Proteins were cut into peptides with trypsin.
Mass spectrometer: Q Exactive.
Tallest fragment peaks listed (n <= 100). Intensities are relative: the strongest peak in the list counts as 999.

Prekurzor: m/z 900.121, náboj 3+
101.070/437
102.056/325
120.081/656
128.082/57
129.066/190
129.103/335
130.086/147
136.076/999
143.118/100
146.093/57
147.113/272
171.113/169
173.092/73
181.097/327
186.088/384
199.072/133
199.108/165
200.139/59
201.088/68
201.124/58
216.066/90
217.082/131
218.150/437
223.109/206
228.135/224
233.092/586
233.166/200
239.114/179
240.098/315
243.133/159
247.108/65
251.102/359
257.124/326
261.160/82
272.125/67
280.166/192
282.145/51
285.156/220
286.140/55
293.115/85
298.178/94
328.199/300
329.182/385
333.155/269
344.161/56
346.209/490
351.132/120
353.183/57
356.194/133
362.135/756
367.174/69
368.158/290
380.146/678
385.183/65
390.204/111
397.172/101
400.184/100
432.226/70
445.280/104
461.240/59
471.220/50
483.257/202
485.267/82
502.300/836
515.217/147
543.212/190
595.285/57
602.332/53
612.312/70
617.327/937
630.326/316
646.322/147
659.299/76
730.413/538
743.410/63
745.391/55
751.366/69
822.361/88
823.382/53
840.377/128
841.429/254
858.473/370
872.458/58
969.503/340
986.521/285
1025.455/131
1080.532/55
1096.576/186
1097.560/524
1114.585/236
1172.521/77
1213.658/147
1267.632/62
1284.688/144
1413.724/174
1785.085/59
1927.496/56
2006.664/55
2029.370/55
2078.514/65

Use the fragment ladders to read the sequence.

The 3+ precursor ion, m/z 900.121, has neutral mass 2697.341 Da.

Take water plus a proton (19.018) as the start and read the y series from the C-terminus:
y1 147.113: +128.095 = K
y2 218.150: +71.037 = A
y3 346.209: +128.059 = Q
y4 445.280: +99.071 = V
y5 502.300: +57.020 = G
y6 617.327: +115.027 = D
y7 730.413: +113.086 = L/I
y8 858.473: +128.060 = Q
y9 986.521: +128.048 = Q
y10 1114.585: +128.064 = Q
y11 1213.658: +99.073 = V
y12 1284.688: +71.030 = A
y13 1413.724: +129.036 = E
Subtracting the last y ion from MH+: 1284.62 = a gap (residues unknown)

b series, N-terminal end first, starting from the mass of a proton (1.007):
b2 251.102: +250.095 = tentatively S + Y, order unknown
b3 380.146: +129.044 = E
b4 543.212: +163.066 = Y
b ion 840.377: +297.165 = a gap (residues unknown)
b ion 1025.455: +185.078 = tentatively A + N, or G + Q, order unknown
b ion 1172.521: +147.066 = F

Given the precursor mass, the b ion at 1172.521 and the y ion at 1413.724 break bonds that are 113.11 apart: L/I

Together the steps give [gap 250.095]EY[gap 297.165][gap 185.078]FLEAVQQQLDGVQAK, with each open stretch written as its mass. L = Leu or Ile.

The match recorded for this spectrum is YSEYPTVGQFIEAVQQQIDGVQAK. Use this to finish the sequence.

Gap 250.095 -> YS (250.095)
Gap 297.165 -> PTV (297.169)
Gap 185.078 -> GQ (185.080)
The peptide's calculated mass is 2697.329 Da.

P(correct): 99%
Ion assignments: immonium Q at 101.070, immonium E at 102.056, immonium F at 120.081, y1-H2O at 129.103, y1-NH3 at 130.086, immonium Y at 136.076, internal AV-CO at 143.118, y1 at 147.113, internal AV at 171.113, internal EA-CO at 173.092, internal PT-H2O at 181.097, internal GQ at 186.088, internal SE-H2O at 199.072, internal PT at 199.108, y2-H2O at 200.139, internal EA at 201.088, y2-NH3 at 201.124, internal SE at 217.082, y2 at 218.150, a2 at 223.109, internal VQ at 228.135, b2-H2O at 233.092, internal FI-CO at 233.166, internal IE at 243.133, b2 at 251.102, internal QQ at 257.124, internal FI at 261.160, internal DGV at 272.125, internal PTV-H2O at 280.166, internal VGQ at 285.156, internal IDG at 286.140, internal EY at 293.115, internal PTV at 298.178, y3-H2O at 328.199, y3-NH3 at 329.182, internal GQF at 333.155, y3 at 346.209, internal VQQ at 356.194, b3-H2O at 362.135, b3 at 380.146, internal QQQ at 385.183, internal FIE at 390.204, internal DGVQ at 400.184, internal VGQF at 432.226, y4 at 445.280, internal YPTV at 461.240, internal PTVGQ at 483.257, y5-NH3 at 485.267, y5 at 502.300, a4 at 515.217, b4 at 543.212, y6 at 617.327, internal PTVGQF at 630.326, y7 at 730.413, b7-H2O at 822.361, b7 at 840.377, y8-NH3 at 841.429, y8 at 858.473, y9-NH3 at 969.503, y9 at 986.521, b9 at 1025.455, y10-H2O at 1096.576, y10-NH3 at 1097.560, y10 at 1114.585, b10 at 1172.521, y11 at 1213.658, y12 at 1284.688, y13 at 1413.724